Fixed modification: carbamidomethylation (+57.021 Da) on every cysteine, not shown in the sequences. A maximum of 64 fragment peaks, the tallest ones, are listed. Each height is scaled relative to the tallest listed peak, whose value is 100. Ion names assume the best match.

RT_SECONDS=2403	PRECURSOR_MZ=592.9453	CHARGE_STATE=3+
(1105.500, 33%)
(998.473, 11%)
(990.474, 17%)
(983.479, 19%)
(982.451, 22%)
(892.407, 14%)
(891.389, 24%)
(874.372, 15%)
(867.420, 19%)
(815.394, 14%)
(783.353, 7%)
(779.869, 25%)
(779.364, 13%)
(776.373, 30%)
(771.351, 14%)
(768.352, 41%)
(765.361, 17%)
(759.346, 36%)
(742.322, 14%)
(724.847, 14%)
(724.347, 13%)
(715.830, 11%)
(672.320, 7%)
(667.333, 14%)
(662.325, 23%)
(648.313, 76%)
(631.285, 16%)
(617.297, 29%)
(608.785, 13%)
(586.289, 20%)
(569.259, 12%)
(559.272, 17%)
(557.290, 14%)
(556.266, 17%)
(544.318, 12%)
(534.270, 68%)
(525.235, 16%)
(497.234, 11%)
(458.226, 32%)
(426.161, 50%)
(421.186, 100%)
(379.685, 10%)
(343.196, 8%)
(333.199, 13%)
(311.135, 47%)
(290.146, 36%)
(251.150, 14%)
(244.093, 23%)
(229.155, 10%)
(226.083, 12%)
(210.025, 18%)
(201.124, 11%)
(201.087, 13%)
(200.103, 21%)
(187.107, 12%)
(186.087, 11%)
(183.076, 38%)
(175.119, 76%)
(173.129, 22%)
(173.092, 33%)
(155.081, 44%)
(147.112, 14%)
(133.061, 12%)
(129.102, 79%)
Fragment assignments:
  175.119 y1 +R
  290.146 y2 +D
  421.186 y3 +M
  534.270 y4 +L
  648.313 y5 +N
  776.373 y6 +Q
  990.474 y8 +VD
  1105.500 y9 +D
  617.297 y10(2+) +K
  724.347 y12(2+) +DV
  201.087 b2 +EA
  631.285 y5-NH3
  759.346 y6-NH3
  379.685 y6-H2O(2+)
  874.372 y7-NH3
  608.785 y10-NH3(2+)
  715.830 y12-NH3(2+)
  779.364 y13-H2O(2+)
  779.869 y13-NH3(2+)
  183.076 b2-H2O
  311.135 b3-H2O
  426.161 b4-H2O
  525.235 b5-H2O
  768.352 b7-H2O
  867.420 b8-H2O
  982.451 b9-H2O
  173.092 a2
  200.103 internal AQ
  244.093 internal QD
  343.196 internal DVK
  458.226 internal DVKD
  724.847 y12(2+) iso1
Leading candidate: EAQDVKDVDQNLMDR at M+1, probable, 90%
PTMs: none
Monoisotopic mass: 1774.8156 Da
Explained intensity: 64%
Bonds covered: 11 of 14
Observed mass: 1775.814 Da (M+1 peak)

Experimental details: Sample source (organism): Homo sapiens. Experimental condition: material: lung tissue; clinical group: adjacent non-malignant lung tissue; method: nanoLC-MS/MS, Q Exactive Plus, data-dependent, label-free. The peptides result from digestion with trypsin. Fragmentation technique: HCD.